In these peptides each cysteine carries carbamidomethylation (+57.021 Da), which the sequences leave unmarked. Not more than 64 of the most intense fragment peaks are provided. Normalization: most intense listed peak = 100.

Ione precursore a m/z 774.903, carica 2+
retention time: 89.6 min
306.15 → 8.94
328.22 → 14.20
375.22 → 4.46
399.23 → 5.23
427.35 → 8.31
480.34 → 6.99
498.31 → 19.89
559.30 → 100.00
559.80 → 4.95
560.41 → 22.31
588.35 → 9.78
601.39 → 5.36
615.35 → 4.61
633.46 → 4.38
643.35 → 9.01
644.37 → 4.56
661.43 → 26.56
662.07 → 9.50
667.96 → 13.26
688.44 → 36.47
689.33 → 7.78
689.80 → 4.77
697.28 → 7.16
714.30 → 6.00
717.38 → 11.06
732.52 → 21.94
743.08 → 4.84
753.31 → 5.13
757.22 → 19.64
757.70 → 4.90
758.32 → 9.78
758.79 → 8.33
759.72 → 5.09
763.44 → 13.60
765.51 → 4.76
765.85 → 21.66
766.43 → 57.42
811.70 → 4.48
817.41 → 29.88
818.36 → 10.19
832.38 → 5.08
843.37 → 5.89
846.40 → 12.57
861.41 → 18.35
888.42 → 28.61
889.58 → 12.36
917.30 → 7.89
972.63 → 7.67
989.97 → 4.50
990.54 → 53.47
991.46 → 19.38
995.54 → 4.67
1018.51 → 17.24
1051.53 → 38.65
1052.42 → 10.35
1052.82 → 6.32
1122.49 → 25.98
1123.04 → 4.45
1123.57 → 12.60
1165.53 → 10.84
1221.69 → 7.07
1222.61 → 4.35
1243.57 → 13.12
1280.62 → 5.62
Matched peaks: [(306.15, "y2"), (328.22, "b3"), (399.23, "a4"), (427.35, "b4"), (480.34, "b5-H2O"), (498.31, "b5"), (559.30, "y5"), (633.46, "a6"), (643.35, "b6-H2O"), (661.43, "b6"), (667.96, "y12++"), (688.44, "y6"), (689.33, "y6 isotope"), (732.52, "b7"), (765.85, "parent-H2O++"), (817.41, "y7"), (818.36, "y7 isotope"), (843.37, "b8-H2O"), (861.41, "b8"), (888.42, "y8"), (889.58, "y8 isotope"), (972.63, "b9-H2O"), (990.54, "b9"), (991.46, "b9 isotope"), (1051.53, "y9"), (1052.42, "y9 isotope"), (1122.49, "y10"), (1221.69, "y11"), (1222.61, "y11 isotope"), (1243.57, "b12")]
Interpretation: TLLVAYAEEPGVMR (secure)
Modified residues: none
Chemical formula: C69H113N17O21S
Calculated monoisotopic mass: 1547.8018 Da
Cleavages seen: 9 of 13
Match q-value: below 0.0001
Neutral mass: 1547.791 Da
Stretches of unproven order: T1-L2, P10-V12, M13-R14

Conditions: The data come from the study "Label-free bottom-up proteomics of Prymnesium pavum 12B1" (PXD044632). The material is from Prymnesium parvum. Experimental condition: strain: 12B1; material: lyophilized cell pellet; extract: tryptic peptides (urea/SDS lysate). Peptides were produced with trypsin as the protease. Peptides were fragmented with CID and the spectra were recorded on Orbitrap Fusion. Fragment masses are of low resolution, good to about 0.5 m/z.